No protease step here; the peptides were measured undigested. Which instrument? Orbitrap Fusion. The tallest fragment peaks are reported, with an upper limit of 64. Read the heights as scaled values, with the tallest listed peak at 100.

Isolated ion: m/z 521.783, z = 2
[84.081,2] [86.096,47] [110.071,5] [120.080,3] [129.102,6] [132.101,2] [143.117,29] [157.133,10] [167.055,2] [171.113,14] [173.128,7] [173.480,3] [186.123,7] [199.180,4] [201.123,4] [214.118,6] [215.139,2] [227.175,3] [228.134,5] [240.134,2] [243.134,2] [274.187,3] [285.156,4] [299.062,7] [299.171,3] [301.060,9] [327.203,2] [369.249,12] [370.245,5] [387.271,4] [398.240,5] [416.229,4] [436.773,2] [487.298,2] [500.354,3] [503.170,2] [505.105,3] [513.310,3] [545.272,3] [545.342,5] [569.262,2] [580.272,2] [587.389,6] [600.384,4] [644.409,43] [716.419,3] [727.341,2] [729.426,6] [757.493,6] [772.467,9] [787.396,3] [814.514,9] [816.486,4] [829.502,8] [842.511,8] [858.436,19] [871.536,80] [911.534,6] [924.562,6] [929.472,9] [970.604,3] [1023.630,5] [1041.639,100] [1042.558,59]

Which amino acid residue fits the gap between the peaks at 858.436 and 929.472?
gap=71.036; residue=alanine (A); residue mass=71.037

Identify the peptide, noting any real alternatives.
  IAAEIEHFI - 0.99

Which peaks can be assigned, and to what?
86.10 immonium L/I | 110.07 immonium H | 120.08 immonium F | 132.10 y1 | 157.13 a2 | 416.23 y3 | 545.27 y4 | 787.40 y6 | 858.44 y7 | 929.47 y8 | 1042.56 parent
Another precursor seems to contribute: AVGGLGSIIRV, 2+, precursor 521.33. Ions: 171.11 b2 | 228.13 b3 | 274.19 y2 | 285.16 b4 | 387.27 y3 | 398.24 b5 | 500.35 y4 | 587.39 y5 | 644.41 y6 | 757.49 y7 | 814.51 y8 | 871.54 y9 | 924.56 b10 | 970.60 y10